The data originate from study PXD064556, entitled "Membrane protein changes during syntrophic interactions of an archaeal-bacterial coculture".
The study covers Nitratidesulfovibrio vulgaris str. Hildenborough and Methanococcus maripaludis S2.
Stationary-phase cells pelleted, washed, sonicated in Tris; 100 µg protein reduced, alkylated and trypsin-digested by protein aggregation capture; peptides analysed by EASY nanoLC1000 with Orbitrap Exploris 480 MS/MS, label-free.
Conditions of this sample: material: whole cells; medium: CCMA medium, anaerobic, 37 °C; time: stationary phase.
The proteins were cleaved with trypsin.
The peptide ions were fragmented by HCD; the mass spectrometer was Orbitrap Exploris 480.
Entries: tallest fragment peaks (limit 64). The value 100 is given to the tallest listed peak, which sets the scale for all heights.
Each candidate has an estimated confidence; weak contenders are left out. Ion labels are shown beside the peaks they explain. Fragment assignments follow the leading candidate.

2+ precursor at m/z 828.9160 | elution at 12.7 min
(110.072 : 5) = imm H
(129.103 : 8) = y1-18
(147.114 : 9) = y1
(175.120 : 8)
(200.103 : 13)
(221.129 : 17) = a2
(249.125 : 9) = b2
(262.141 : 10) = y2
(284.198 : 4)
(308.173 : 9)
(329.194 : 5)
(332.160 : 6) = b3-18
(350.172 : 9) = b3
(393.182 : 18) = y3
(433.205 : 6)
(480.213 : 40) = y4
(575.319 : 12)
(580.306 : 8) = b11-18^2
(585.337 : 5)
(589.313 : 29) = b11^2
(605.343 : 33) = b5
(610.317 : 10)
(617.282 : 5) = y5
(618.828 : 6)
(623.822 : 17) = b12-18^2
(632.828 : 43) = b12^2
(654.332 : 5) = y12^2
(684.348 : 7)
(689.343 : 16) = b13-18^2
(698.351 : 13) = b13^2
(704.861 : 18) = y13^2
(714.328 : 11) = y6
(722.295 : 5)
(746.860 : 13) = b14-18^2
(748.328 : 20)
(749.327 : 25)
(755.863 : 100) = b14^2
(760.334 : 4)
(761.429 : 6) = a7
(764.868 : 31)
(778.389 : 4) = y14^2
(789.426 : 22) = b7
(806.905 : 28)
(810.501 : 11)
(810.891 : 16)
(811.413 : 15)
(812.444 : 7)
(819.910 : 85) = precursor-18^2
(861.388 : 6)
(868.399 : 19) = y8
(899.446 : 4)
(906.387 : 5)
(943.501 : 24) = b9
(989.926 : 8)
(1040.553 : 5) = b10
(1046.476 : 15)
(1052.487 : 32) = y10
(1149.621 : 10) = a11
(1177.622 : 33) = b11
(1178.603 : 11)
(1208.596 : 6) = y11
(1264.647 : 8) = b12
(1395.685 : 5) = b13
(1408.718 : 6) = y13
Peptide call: TFTVRPSPGPHSMDK, confident, 99%
PTMs: none
Molecular formula: C72H113N21O22S
Theoretical neutral mass: 1655.8090 Da
Backbone bonds with an ion: 12 of 14
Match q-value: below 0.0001
Protein: Small ribosomal subunit protein eS4 (rps4e, P62428)
Residues: 27-41
Protein's organism: Methanococcus maripaludis
Neutral mass: 1655.817 Da
Order not shown by the fragments: P6-S7, P8-G9